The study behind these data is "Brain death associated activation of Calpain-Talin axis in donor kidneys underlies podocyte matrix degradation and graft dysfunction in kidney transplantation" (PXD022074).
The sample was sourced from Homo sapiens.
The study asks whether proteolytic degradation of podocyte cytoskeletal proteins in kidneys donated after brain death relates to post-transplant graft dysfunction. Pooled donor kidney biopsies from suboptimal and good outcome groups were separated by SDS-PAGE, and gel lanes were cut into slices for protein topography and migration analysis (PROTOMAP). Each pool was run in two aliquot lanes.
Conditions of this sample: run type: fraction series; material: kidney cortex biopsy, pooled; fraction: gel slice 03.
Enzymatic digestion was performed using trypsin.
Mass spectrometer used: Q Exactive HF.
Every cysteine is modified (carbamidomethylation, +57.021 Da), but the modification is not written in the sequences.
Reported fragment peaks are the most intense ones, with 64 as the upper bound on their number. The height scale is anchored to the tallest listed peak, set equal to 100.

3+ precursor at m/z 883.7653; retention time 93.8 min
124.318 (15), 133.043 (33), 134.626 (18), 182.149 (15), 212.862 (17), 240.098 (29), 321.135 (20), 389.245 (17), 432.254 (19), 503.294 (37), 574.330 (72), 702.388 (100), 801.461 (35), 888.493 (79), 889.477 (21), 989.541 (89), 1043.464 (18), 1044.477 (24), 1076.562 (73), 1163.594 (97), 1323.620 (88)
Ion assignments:
* 133.043 = immonium C(cam)
* 240.098 = b2-H2O
* 432.254 = y4
* 503.294 = y5
* 574.330 = y6
* 702.388 = y7
* 801.461 = y8
* 888.493 = y9
* 989.541 = y10
* 1043.464 = b9
* 1076.562 = y11
* 1163.594 = y12
* 1323.620 = y13
Putative peptide: EQQGKVDEEIGLCSSTSVQAASGIR 90%
Chemical formula: C107H181N33O43S | Theoretical neutral mass: 2648.2712 Da | Backbone bonds with an ion: 11 of 24 | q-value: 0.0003 | Precursor neutral mass: 2648.274 Da